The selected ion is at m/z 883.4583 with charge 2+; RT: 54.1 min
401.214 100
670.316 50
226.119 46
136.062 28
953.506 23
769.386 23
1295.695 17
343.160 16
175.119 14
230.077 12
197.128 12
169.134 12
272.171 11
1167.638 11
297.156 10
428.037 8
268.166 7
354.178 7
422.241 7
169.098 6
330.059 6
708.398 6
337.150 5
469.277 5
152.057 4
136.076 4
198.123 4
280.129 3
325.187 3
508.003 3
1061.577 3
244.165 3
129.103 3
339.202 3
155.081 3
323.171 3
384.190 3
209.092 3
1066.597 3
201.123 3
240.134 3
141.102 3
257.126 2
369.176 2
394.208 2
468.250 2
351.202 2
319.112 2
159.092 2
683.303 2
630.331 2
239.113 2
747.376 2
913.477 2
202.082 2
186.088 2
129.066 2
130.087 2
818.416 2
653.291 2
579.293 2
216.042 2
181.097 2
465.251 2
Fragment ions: y1 +R 175.119, y3 +PE 401.214, y6 +PGD 670.316, y7 +V 769.386, y9 +AI 953.506, y10 +L 1066.597, y11 +T 1167.638, y13 +GA 1295.695, b2 +ND 230.077, b3 +L 343.160, y3-NH3 384.190, y6-NH3 653.291, y9-H2O++ 468.250, b7-NH3 683.303, a2 202.082, internal GA 129.066, internal PG 155.081, internal VP-CO 169.134, internal QG 186.088, internal VP 197.128, internal QGA 257.126, internal VPGD 369.176
Leading candidate: NDLQGATLAIVPGDPER
ID confidence: 0.99
PTMs: none
Formula: C75H124N22O27
Calculated mass: 1764.9006 Da
Precursor mass error: +0.8 ppm
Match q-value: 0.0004
Precursor neutral mass: 1764.902 Da
Stretches of unproven order: N1-D2, G5-A6, A9-I10, P12-D14, P15-E16

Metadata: Digestion enzyme: trypsin.